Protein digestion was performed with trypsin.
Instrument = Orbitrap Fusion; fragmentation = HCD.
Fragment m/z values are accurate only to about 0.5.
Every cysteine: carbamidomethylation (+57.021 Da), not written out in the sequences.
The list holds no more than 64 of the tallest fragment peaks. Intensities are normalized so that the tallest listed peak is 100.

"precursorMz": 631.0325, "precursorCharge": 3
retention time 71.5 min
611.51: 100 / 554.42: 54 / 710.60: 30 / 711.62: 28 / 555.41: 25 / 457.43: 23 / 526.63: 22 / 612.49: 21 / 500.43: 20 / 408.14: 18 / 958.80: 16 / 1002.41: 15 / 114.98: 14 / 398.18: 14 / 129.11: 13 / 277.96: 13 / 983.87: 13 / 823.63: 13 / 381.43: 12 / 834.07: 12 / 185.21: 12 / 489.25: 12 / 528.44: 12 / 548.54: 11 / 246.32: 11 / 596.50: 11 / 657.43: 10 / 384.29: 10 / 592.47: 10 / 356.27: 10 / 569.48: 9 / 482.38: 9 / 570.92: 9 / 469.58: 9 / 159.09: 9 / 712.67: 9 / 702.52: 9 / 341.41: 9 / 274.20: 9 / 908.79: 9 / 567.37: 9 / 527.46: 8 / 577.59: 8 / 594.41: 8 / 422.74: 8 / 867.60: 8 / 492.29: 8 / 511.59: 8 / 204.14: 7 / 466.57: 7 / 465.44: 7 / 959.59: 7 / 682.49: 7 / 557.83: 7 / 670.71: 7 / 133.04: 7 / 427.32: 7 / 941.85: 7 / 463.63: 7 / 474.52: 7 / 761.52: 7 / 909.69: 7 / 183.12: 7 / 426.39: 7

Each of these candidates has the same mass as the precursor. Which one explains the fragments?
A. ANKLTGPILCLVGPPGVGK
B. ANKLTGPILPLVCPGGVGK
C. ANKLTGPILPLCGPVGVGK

Option A, ANKLTGPILCLVGPPGVGK. The counts of b and y ions that match are 16 for A, 10 for B and 10 for C.

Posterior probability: 0.99
Assigned peaks:
  204.14 y2
  277.96 y6²⁺
  427.32 b4
  457.43 y5
  492.29 y10²⁺
  500.43 a5
  528.44 b5
  554.42 y6
  555.41 y6 M+1
  567.37 b6-H2O
  611.51 y7
  612.49 y7 M+1
  710.60 y8
  823.63 y9
  908.79 b9